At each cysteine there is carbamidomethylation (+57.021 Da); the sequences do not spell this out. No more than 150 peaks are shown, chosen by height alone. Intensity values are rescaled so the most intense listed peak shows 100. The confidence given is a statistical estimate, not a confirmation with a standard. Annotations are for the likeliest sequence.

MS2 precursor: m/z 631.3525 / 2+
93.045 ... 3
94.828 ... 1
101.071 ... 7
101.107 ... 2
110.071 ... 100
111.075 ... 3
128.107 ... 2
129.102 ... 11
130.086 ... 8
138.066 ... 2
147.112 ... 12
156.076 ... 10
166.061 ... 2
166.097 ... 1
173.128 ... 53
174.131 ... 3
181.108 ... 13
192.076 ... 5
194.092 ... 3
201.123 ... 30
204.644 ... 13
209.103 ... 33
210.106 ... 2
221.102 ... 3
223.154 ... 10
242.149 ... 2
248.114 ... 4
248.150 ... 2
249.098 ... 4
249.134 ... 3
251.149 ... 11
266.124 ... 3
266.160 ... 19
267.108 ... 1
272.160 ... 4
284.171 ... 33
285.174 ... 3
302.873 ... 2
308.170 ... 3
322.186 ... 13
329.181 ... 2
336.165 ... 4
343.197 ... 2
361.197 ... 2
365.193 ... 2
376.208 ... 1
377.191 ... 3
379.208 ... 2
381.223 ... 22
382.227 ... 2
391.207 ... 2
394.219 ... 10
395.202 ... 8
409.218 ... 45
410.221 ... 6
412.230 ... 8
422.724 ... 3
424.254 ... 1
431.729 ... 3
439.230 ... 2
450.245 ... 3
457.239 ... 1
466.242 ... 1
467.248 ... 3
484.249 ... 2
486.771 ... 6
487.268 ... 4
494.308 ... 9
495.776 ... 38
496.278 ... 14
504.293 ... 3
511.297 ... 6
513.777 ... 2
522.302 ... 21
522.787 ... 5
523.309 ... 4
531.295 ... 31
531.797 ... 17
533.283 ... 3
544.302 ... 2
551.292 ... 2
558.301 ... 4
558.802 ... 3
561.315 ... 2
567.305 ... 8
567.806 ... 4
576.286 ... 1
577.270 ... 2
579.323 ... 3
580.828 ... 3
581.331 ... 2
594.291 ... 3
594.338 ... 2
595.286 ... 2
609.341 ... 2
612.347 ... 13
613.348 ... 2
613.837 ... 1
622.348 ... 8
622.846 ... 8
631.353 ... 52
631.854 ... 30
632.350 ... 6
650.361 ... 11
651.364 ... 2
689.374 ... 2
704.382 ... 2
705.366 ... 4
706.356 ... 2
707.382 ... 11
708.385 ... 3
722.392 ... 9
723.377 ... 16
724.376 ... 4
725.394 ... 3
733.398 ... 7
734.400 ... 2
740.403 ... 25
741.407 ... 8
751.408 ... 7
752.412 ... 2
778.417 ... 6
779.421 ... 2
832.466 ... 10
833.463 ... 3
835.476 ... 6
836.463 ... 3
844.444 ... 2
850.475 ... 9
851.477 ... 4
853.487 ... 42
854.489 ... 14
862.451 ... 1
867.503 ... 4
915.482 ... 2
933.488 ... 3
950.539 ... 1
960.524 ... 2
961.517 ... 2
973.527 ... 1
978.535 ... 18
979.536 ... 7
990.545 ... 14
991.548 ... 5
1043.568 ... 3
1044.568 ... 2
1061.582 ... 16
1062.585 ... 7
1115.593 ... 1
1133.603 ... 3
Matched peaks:
  147.11 y_1 +K
  284.17 y_2 +H
  412.23 y_3 +Q
  511.30 y_4 +V
  612.35 y_5 +T
  740.40 y_6 +Q
  853.49 y_7 +I
  990.55 y_8 +H
  495.78 y_8++
  1061.58 y_9 +A
  531.30 y_9++
  580.83 y_10++ +V
  201.12 b_2 +TV
  272.16 b_3 +A
  409.22 b_4 +H
  522.30 b_5 +I
  650.36 b_6 +Q
  751.41 b_7 +T
  376.21 b_7++
  850.48 b_8 +V
  978.54 b_9 +Q
  1115.59 b_10 +H
  558.30 b_10++
  129.10 y_1-H2O
  130.09 y_1-NH3
  266.16 y_2-H2O
  394.22 y_3-H2O
  395.20 y_3-NH3
  594.34 y_5-H2O
  722.39 y_6-H2O
  723.38 y_6-NH3
  835.48 y_7-H2O
  836.46 y_7-NH3
  973.53 y_8-NH3
  486.77 y_8-H2O++
  1043.57 y_9-H2O
  391.21 b_4-H2O
  504.29 b_5-H2O
  733.40 b_7-H2O
  832.47 b_8-H2O
  960.52 b_9-H2O
  173.13 a_2
  381.22 a_4
  494.31 a_5
  950.54 a_9
  622.35 precursor-H2O++
  631.35 precursor++
  181.11 int(AH-CO)
  209.10 int(AH)
  223.15 int(HI-CO)
  242.15 int(IQ)
  251.15 int(HI)
  266.12 int(QH)
  308.17 int(VAH)
  322.19 int(AHI)
  329.18 int(QTV)
  343.20 int(IQT)
  365.19 int(VQH)
  379.21 int(HIQ)
  450.25 int(AHIQ)
  457.24 int(QTVQ)
  466.24 int(TVQH)
  101.07 Imm-Q
  101.11 Imm-K
  110.07 Imm-H
  111.08 Imm-H isotope
  174.13 a_2 isotope
  210.11 int(AH) isotope
  285.17 y_2 isotope
  382.23 a_4 isotope
  410.22 b_4 isotope
  487.27 y_8-H2O++ isotope
  496.28 y_8++ isotope
  523.31 b_5 isotope
  531.80 y_9++ isotope
  558.80 b_10++ isotope
  581.33 y_10++ isotope
  613.35 y_5 isotope
  622.85 precursor-H2O++ isotope
  631.85 precursor++ isotope
  632.35 precursor++ 2nd isotope
  651.36 b_6 isotope
  724.38 y_6-NH3 isotope
  734.40 b_7-H2O isotope
  741.41 y_6 isotope
  752.41 b_7 isotope
  833.46 b_8-H2O isotope
  851.48 b_8 isotope
  854.49 y_7 isotope
  979.54 b_9 isotope
  991.55 y_8 isotope
  1044.57 y_9-H2O isotope
  1062.59 y_9 isotope
Top hit: TVAHIQTVQHK
Match probability: 0.99
PTMs: none
Molecular formula: C55H92N18O16
Precursor error: -2.7 ppm
Explained intensity: 85%
Cleavages seen: 10 of 10
Species: Mus musculus
Stretches of unproven order: none

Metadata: The sample originates from Mus musculus. Recorded for this sample: treatment: anti-MCCA antibody pull-down. Digestion enzyme: trypsin. The mass spectrometer used was Q Exactive, with HCD as the fragmentation method.